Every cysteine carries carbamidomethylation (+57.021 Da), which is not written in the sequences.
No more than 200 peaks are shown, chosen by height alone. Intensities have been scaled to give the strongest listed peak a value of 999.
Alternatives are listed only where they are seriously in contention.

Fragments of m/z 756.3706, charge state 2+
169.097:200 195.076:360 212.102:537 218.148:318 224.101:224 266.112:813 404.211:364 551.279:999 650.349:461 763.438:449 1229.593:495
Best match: NPASDTYIVFGEAK, probability 99%
Mass error: -2.5 ppm; Intensity explained: 96%; Cleavages seen: 7 of 13; Observed mass: 1510.727 Da; Stretches of unproven order: N1-P2, S4-Y7, G11-E12, A13-K14
Peak labels:
169.097,int. PA
195.076,b2-NH3
212.102,b2
218.148,y2
266.112,b3-NH3
404.211,y4
551.279,y5
650.349,y6
763.438,y7
1229.593,y11

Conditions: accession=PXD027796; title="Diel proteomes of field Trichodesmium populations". Experimental condition: organism: Trichodesmium; material: colonies of mixed morphology; setting: open ocean surface, subtropical Atlantic; extract: SDS protein extract, tryptic digest. Enzyme used for proteolysis: trypsin. MS used: Q Exactive HF.